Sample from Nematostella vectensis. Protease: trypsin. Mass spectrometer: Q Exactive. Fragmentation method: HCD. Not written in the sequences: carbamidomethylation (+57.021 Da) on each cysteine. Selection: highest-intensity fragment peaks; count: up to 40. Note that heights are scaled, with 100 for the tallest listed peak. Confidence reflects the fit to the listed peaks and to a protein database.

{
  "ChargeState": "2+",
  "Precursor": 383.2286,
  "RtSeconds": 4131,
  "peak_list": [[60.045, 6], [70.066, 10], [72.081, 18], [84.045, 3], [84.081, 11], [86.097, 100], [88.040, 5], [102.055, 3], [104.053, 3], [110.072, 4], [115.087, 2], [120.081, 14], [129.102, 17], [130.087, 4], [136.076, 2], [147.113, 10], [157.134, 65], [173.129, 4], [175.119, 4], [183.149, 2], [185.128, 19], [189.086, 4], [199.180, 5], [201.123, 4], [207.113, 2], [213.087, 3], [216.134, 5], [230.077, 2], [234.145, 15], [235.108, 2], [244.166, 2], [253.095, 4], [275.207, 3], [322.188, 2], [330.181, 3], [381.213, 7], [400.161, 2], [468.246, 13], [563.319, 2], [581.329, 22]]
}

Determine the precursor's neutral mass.
The m/z less the proton mass (1.00728), all multiplied by 2, is 764.443 Da.

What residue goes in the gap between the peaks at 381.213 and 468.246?
Gap of 87.033 observed, consistent with residue mass 87.032 for serine (S).

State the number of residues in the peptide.
Residue count: 7.

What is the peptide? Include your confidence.
ALLSFSK [0.99]

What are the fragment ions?
y1 +K 147.11, y2 +S 234.15, y3 +F 381.21, y4 +S 468.25, y5 +L 581.33, b2 +AL 185.13, y1-H2O 129.10, y1-NH3 130.09, y2-H2O 216.13, y5-H2O 563.32, a2 157.13, LS-CO internal 173.13, LS internal 201.12, SF-CO internal 207.11, SF internal 235.11, S immonium 60.05, K-NH3 immonium 84.08, L/I immonium 86.10, F immonium 120.08